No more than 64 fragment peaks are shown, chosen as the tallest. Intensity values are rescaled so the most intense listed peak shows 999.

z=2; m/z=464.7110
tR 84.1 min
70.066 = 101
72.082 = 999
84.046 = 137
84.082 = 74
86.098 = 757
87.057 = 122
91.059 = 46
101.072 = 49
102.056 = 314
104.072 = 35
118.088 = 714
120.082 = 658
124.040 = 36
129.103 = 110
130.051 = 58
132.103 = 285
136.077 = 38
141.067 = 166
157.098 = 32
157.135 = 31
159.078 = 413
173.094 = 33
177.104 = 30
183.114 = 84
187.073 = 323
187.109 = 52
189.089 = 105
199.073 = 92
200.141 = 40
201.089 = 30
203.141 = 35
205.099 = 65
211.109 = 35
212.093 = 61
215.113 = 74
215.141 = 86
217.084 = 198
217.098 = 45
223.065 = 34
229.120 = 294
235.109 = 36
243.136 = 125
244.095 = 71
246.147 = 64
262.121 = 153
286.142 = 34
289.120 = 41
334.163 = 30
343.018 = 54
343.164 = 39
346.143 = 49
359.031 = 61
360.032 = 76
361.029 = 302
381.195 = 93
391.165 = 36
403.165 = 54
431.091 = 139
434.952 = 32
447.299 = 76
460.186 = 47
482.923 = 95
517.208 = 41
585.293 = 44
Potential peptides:
- GEFGGFSEV (98%)
Modified residues: none
Chemical formula: C42H57N9O15
Explained intensity: 47%
Bond coverage: 4 of 8
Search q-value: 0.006
Protein match: Aftiphilin (AFTPH, Q6ULP2)
Location: 29-37
Species: Homo sapiens
Observed mass: 927.407 Da
Order not fixed by the main ion series: G1-E2, F3-G4, G5-F6, S7-E8
Fragment ions:
- 72.082: V immonium
- 84.046: E-H2O immonium
- 102.056: E immonium
- 118.088: y1
- 120.082: F immonium
- 159.078: a2
- 187.073: b2
- 229.120: y2-H2O
- 262.121: internal FGG
- 334.163: y3
- 391.165: b4

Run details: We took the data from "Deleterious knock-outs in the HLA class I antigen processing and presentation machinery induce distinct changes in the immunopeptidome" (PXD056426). The sample was sourced from Homo sapiens. Sample conditions: strain: HAP1; material: cultured cells; extract: HLA class I immunopeptides (W6/32 immunoprecipitation). Protease: none. Fragmentation was carried out by HCD, with Q Exactive HF as the instrument.